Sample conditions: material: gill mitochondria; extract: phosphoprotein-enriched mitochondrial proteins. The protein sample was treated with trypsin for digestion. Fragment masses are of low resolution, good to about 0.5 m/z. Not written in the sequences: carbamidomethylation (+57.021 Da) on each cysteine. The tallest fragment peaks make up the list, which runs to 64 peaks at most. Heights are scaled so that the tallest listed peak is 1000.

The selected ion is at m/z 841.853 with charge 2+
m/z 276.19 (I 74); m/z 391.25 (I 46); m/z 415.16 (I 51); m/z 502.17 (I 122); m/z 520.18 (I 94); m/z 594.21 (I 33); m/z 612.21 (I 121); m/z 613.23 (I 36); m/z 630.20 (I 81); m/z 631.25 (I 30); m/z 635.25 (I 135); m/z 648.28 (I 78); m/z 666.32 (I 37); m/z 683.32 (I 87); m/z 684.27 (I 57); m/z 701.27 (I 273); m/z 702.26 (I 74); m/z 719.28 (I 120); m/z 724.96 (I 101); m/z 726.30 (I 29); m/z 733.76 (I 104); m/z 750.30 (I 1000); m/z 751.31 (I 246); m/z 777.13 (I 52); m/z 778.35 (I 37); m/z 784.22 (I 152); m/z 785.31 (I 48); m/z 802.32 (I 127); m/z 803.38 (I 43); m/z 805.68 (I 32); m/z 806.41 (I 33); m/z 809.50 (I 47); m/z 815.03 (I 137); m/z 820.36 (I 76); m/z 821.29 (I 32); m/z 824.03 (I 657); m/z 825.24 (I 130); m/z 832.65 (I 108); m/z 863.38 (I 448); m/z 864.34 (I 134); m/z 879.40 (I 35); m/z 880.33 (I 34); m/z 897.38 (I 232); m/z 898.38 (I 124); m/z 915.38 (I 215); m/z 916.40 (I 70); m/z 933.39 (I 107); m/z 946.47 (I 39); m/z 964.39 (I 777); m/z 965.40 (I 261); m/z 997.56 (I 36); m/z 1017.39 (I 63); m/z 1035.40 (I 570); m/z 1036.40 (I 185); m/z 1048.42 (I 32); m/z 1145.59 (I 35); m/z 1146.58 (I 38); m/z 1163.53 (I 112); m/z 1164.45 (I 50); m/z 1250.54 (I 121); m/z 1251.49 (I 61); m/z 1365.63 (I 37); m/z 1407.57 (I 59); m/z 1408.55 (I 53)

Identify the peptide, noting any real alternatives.
ESTDSQATIDDEDTR - high, 99%

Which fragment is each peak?
mz,ion
276.19,y2
391.25,y3
635.25,y5
750.30,y6
863.38,y7
964.39,y8
1035.40,y9
1163.53,y10
1250.54,y11
1365.63,y12
683.32,y12++
733.76,y13++
648.28,b6
719.28,b7
820.36,b8
933.39,b9
1048.42,b10
1407.57,b13
946.47,y8-H2O
1017.39,y9-H2O
724.96,y13-H2O++
415.16,b4-H2O
630.20,b6-H2O
701.27,b7-H2O
802.32,b8-H2O
915.38,b9-H2O
502.17,b5-H2O or y4-H2O
520.18,y4 or b5
832.65,precursor-H2O++
751.31,y6 iso1
821.29,b8 iso1
864.34,y7 iso1
965.40,y8 iso1
1036.40,y9 iso1
1164.45,y10 iso1
1251.49,y11 iso1
1408.55,b13 iso1

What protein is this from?
calcium/calmodulin-dependent protein kinase (CGI_10026068, K1PZN1), residues 341 to 355 (other genes whose proteins hold it: 1).